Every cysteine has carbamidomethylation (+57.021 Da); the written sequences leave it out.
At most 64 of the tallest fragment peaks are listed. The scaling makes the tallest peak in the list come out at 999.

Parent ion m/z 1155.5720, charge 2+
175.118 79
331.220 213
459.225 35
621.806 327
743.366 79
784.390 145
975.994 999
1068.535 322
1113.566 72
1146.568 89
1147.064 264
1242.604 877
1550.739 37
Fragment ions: [(175.12, "y1 +R"), (331.22, "y2 +R"), (1113.57, "y10"), (1242.60, "y11 +E"), (621.81, "y11^2+"), (784.39, "y14^2+ +PID"), (975.99, "y18^2+"), (459.23, "b4"), (743.37, "b7 +LGN"), (1068.54, "b10 +PID"), (1550.74, "y14-NH3"), (1146.57, "precursor-H2O^2+"), (1147.06, "precursor-NH3^2+")]
Putative peptide: IMDVLGNPIDEAGPIGEEERR
Assignment confidence: 0.90
PTMs: none
Chemical formula: C97H160N28O35S
Calculated monoisotopic mass: 2309.1322 Da
Error: -1.2 ppm
Matched intensity: 100%
Cleavages seen: 7 of 20
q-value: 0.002
Protein match: ATP synthase subunit beta (atpD, Q88BX4)
Protein positions: 86-106
Species: Pseudomonas putida
Precursor neutral mass: 2309.129 Da

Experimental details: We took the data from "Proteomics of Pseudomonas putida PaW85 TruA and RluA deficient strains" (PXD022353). Source organism: Pseudomonas putida KT2440. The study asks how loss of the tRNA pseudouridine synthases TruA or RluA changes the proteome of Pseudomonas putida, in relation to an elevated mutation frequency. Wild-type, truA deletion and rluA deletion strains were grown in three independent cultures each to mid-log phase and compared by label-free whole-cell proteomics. The sample: strain: PaW85 (KT2440 isogenic); material: whole cells; genotype: wild type; medium: M9 glucose + casamino acids; time: mid-log phase. Digestion of the proteins employed trypsin. The instrument used was LTQ Orbitrap XL.